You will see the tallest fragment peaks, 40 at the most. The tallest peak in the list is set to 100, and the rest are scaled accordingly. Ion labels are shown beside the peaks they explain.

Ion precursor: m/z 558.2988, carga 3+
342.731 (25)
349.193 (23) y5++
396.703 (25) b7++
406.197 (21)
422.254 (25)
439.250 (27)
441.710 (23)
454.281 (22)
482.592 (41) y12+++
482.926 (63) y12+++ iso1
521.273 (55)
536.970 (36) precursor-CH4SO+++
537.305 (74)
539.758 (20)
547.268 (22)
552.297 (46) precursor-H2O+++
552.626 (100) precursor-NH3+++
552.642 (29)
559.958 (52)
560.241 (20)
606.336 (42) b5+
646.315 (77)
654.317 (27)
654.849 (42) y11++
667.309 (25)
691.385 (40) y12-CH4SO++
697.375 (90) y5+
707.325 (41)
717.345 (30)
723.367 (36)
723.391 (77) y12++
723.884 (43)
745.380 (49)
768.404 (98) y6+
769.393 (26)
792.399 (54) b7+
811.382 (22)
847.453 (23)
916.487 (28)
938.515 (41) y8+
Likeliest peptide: LNHQLEGLAFQM(ox)KK - near certain, 99%
Modifications: oxidation on M12 | Calculated mass: 1671.8767 Da | Intensity explained: 49% | From protein: Apolipoprotein A-IV (APOA4, Q32PJ2) | Stretches of unproven order: L1-N2, Q4-L5, F10-K14

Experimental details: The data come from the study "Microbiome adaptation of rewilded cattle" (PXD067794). Organism: Bos taurus. The study examines the gut microbiome of a herd of rewilded cattle foraging on forest plants, grasses and seaweeds, using metagenomics, metaproteomics and plant DNA sequencing. Faecal samples from one collection period were analysed by metaproteomics to see which forages are digested and how microbial functions look. The sample: material: feces; setting: rewilded free-ranging herd, forest and coastal foraging; extract: microbial cell protein, in-gel tryptic digest. The digest was prepared with trypsin. The instrument in this experiment was timsTOF Pro.